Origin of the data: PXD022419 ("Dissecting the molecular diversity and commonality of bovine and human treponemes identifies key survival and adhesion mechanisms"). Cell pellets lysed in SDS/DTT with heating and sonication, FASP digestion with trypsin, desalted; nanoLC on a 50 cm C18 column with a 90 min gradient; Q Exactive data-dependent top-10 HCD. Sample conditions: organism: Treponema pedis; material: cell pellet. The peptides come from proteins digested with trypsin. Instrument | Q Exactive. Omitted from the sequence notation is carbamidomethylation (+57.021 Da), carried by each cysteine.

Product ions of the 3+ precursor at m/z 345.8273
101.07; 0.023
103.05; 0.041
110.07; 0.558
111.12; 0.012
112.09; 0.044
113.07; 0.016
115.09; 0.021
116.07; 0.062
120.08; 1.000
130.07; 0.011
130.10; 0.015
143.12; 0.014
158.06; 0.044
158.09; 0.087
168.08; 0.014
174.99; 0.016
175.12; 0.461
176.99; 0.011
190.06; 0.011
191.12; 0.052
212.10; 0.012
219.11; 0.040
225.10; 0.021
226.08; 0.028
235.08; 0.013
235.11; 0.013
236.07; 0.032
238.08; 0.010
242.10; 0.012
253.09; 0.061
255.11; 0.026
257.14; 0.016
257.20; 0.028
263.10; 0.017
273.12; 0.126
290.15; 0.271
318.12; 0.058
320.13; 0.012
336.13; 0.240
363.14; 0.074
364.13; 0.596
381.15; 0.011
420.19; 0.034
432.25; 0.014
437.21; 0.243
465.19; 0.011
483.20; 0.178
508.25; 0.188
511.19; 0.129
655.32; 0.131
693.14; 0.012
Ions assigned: 175.12 (y1); 290.15 (y2); 437.21 (y3); 219.11 (y3^2+); 508.25 (y4); 655.32 (y5); 381.15 (b3); 158.09 (y1-17); 273.12 (y2-17); 420.19 (y3-17); 226.08 (b2-18); 363.14 (b3-18); 364.13 (b3-17); 511.19 (b4-17); 101.07 (a1); 225.10 (int. DH-28); 235.11 (int. FD-28); 253.09 (int. DH); 263.10 (int. FD); 110.07 (imm(H)); 112.09 (imm(R-17)); 120.08 (imm(F))
Leading candidate: QDHFAFDR
Match probability: 99%
Molecular formula: C46H62N14O14; Intensity explained: 80%; Bond coverage: 5 of 7; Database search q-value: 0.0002; From protein: Probable ATP-binding protein YbiT (TPE_1944, S6A0Y1); Location: 71-78; Measured neutral mass: 1034.460 Da